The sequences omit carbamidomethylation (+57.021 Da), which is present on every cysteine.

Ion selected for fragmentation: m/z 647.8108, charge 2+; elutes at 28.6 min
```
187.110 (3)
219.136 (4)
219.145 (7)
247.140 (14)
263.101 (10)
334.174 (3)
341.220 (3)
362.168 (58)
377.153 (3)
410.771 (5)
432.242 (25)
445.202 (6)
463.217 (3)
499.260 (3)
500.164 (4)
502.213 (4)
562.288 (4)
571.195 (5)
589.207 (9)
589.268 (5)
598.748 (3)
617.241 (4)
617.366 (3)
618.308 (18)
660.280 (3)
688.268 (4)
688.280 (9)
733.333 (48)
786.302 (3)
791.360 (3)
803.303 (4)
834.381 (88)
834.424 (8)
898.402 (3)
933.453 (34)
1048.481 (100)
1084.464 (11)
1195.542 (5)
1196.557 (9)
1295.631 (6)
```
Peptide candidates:
1. VFDVTDADDAVK (confidence 99%)
Molecular formula: C56H87N13O22; Calculated monoisotopic mass: 1293.6089 Da; Matched intensity: 77%; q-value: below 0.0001; Protein match: Enoyl-CoA hydratase (CCNA_00996, A0A0H3C8D1); Residues: 42-53; Neutral mass: 1293.607 Da; Order not fixed by the main ion series: A7-D8, D9-K12
Peaks accounted for: 1048.481 is y10+, 834.381 is y8+, 362.168 is b3+, 733.333 is y7+, 933.453 is y9+, 432.242 is y4+, 618.308 is y6+, 247.140 is b2+, 263.101 is FD internal, 219.145 is a2+, 1195.542 is y11+, 589.268 is y11-H2O++, 562.288 is b5+, 334.174 is a3+, 463.217 is FDVT internal

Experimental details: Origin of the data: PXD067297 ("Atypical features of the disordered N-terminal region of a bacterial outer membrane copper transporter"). Derived from Caulobacter vibrioides NA1000. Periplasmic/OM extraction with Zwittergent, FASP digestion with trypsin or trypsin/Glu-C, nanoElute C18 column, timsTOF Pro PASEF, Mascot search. Experimental condition: strain: NA1000; medium: PYE. Proteins were cut into peptides with trypsin. Tandem mass spectra were obtained on timsTOF Pro.